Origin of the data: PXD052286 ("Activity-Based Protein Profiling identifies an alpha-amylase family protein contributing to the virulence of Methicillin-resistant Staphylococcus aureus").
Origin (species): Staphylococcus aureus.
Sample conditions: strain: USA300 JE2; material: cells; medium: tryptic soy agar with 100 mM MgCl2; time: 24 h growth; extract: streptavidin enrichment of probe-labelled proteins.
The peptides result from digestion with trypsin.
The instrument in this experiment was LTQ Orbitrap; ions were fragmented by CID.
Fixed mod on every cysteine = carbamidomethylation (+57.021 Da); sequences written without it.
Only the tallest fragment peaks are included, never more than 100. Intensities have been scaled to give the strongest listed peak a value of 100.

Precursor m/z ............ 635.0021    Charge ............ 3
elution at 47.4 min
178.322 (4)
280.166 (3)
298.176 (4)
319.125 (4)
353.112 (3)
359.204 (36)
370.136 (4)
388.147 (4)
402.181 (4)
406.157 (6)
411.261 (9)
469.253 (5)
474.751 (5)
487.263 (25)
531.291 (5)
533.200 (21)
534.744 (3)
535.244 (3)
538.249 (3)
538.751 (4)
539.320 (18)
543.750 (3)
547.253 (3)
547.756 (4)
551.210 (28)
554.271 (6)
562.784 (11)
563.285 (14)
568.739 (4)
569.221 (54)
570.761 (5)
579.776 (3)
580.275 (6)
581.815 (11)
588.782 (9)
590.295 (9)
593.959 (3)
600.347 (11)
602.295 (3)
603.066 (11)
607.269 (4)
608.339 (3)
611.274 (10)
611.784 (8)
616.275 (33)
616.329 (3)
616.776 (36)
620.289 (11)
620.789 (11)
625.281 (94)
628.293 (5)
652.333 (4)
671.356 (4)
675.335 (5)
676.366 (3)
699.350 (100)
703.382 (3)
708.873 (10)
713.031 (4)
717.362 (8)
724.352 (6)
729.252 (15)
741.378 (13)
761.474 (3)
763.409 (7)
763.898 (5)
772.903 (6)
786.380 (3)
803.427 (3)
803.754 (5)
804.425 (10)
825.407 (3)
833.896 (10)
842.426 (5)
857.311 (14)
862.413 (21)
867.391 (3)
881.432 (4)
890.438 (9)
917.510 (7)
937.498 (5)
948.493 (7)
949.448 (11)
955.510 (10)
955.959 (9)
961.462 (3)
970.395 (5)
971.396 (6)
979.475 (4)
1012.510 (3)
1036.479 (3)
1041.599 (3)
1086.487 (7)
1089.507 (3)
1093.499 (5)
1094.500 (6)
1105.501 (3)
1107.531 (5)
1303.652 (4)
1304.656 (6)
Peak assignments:
- y3, 359.204
- y4, 487.263
- y5, 600.347
- y6, 763.409
- y8, 948.493
- y8 2+, 474.751
- y9 2+, 531.291
- y10 2+, 581.815
- b6, 628.293
- b7, 741.378
- b8, 842.426
- b9, 955.510
- b12, 1303.652
- y4-H2O, 469.253
- b7-NH3, 724.352
- b8-NH3, 825.407
- b9-H2O, 937.498
- b12 iso1, 1304.656
Peptide candidates: {"ANDVDILTIGQYLQPSR": 0.99}
Mods: none
Precursor mass error: -0.1 ppm
Matched intensity: 17%
Cleavages seen: 8 of 16
Neutral mass: 1901.984 Da
Order taken from the database: A1-I6, G10-Q11, P15-R17